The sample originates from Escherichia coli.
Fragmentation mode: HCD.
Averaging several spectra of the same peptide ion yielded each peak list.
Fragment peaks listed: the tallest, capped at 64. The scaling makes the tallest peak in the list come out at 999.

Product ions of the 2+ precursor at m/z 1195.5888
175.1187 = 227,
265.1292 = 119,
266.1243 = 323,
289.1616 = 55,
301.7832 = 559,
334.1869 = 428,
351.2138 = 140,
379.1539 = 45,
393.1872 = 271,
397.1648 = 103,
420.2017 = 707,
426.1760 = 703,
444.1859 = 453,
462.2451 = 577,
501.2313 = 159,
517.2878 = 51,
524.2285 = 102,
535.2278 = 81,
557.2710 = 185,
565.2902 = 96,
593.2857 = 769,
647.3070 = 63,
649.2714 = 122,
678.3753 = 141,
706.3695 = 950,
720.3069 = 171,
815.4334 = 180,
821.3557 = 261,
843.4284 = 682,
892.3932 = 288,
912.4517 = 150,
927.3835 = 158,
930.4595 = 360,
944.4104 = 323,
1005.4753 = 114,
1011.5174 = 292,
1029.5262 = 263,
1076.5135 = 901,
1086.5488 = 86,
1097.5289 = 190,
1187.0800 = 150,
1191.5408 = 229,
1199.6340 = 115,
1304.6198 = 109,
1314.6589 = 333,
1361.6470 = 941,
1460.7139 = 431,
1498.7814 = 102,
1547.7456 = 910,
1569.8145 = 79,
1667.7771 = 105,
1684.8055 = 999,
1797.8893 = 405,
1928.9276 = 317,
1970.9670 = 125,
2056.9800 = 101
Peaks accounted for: 175.12 -> y(1); 289.16 -> y(2); 420.20 -> y(3); 535.23 -> y(4); 649.27 -> y(5); 720.31 -> y(6); 821.36 -> y(7); 892.39 -> y(8); 1005.48 -> y(9); 1076.51 -> y(10); 1191.54 -> y(11); 1304.62 -> y(12); 1361.65 -> y(13); 1460.71 -> y(14); 1547.75 -> y(15); 1684.81 -> y(16); 1797.89 -> y(17); 1928.93 -> y(18); 2056.98 -> y(19); 1097.53 -> y(20)^2+; 334.19 -> b(3); 462.25 -> b(4); 593.29 -> b(5); 706.37 -> b(6); 843.43 -> b(7); 930.46 -> b(8); 1029.53 -> b(9); 1086.55 -> b(10); 1199.63 -> b(11); 1314.66 -> b(12); 1498.78 -> b(14); 1569.81 -> b(15); 1970.97 -> b(19); 1667.78 -> y(16)-NH3; 912.45 -> b(8)-H2O; 1011.52 -> b(9)-H2O; 565.29 -> a(5); 678.38 -> a(6); 815.43 -> a(7); 1187.08 -> precursor-NH3^2+; 266.12 -> internal HQ; 397.16 -> internal HQM
Leading candidate: PVHQMLHSVGLDALATANDMNR
Confidence: 0.99
Elemental formula: C100H164N32O32S2
Calculated mass: 2389.1631 Da
Bonds covered: 20 of 21
Taxon: Escherichia coli